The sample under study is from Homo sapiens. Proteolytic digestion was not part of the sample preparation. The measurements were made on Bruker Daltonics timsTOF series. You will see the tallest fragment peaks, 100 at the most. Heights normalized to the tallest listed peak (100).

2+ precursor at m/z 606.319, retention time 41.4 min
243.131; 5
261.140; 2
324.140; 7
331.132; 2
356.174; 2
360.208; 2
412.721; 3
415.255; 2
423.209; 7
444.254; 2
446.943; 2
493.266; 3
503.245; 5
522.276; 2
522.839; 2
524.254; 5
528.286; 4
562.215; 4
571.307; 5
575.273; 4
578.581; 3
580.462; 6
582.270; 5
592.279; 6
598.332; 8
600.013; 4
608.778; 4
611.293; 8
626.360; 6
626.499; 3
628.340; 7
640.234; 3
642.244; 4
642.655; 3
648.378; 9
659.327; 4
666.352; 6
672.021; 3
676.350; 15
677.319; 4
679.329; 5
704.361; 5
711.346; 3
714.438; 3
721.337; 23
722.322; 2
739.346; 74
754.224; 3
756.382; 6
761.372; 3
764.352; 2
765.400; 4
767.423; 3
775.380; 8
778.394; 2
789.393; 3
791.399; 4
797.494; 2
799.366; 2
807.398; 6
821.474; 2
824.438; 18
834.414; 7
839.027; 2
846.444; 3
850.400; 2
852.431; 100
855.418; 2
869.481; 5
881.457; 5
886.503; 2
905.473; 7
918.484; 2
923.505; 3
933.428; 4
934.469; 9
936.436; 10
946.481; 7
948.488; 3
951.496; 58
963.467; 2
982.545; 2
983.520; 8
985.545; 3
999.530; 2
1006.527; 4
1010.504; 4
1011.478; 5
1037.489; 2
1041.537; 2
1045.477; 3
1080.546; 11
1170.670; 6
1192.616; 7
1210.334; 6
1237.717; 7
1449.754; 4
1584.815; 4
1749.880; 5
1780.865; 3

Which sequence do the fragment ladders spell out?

The precursor sits at m/z 606.319 with charge 2+, so the neutral mass is 1210.623 Da.

Beginning at a proton (1.007), read the b ions from the N-terminus:
b2 324.140: +323.133 = maybe H + W; order not shown
b3 423.209: +99.069 = V
b4 524.254: +101.045 = T
b5 611.293: +87.039 = S
b6 739.346: +128.053 = Q
b7 852.431: +113.085 = L/I
b8 951.496: +99.065 = V
b9 1080.546: +129.050 = E
Last b -> MH+ - H2O (whole peptide): 113.07 = L/I

What the steps support is [323.133 Da]VTSQLVEL; they leave the rest open. L is written for L/I.

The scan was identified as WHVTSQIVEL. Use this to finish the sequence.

The gap of 323.133 is WH, calculated 323.138.
The peptide's calculated mass is 1210.635 Da.

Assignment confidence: confident, 99%
Identified fragments: 261.140 [y2], 360.208 [y3], 324.140 [b2], 423.209 [b3], 524.254 [b4], 611.293 [b5], 739.346 [b6], 852.431 [b7], 951.496 [b8], 1080.546 [b9], 243.131 [y2-H2O], 721.337 [b6-H2O], 722.322 [b6-NH3], 834.414 [b7-H2O], 934.469 [b8-NH3], 711.346 [a6], 824.438 [a7], 923.505 [a8]